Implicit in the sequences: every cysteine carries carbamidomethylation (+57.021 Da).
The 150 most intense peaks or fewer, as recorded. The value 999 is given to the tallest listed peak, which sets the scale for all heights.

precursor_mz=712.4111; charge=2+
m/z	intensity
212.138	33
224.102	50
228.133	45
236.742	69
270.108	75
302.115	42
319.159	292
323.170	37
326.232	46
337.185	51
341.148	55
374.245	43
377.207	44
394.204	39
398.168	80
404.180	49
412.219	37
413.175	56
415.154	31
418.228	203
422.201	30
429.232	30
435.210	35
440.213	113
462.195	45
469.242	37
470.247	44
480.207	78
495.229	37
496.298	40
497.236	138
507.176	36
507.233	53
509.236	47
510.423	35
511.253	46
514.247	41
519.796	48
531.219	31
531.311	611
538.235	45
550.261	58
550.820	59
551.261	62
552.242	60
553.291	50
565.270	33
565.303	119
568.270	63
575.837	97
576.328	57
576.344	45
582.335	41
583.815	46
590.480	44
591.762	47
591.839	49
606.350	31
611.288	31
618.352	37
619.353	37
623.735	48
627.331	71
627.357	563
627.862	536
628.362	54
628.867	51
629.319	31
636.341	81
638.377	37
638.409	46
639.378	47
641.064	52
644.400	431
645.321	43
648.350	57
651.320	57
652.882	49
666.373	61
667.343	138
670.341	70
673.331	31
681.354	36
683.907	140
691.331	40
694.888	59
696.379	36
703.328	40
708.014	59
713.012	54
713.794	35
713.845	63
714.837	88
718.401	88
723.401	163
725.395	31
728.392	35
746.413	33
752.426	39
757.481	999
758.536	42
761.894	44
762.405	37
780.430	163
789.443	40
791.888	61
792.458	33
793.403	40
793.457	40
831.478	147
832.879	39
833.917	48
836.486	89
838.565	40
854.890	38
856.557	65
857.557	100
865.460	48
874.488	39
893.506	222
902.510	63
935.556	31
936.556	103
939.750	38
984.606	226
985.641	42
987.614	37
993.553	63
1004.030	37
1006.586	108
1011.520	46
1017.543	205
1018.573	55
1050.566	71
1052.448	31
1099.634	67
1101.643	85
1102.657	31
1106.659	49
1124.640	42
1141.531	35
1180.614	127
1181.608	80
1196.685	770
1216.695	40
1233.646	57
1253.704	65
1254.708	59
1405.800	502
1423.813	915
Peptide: GLGPDQVLILVN[Deamidated]GK
Confidence: high
Mods: deamidation on N12; Molecular formula: C64H110N16O20; Calculated mass: 1422.8082 Da; Mass error: -0.4 ppm; Explained intensity: 52%; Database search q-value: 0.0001; Order not shown by the fragments: N12-K14
Interpreted peaks:
228.133 b3+
270.108 int GPD
319.159 y3+
398.168 int GPDQ
412.219 a5+
418.228 y4+
422.201 b5-H2O+
440.213 b5+
531.311 y5+
550.261 b6-H2O+
568.270 b6+
618.352 y12-H2O++
627.357 y12++
627.862 y12++ iso1
628.362 y12++ iso2
628.867 y12++ iso3
644.400 y6+
667.343 b7+
683.907 y13++
752.426 a8+
757.481 y7+
762.405 b8-H2O+
780.430 b8+
856.557 y8+
893.506 b9+
984.606 y9+
1006.586 b10+
1099.634 y10+
1196.685 y11+
1253.704 y12+
1254.708 y12+ iso1
1423.813 precursor+

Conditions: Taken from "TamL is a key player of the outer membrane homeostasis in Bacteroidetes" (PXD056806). Source species: Flavobacterium johnsoniae. Digestion protease: trypsin. Acquired on timsTOF Pro.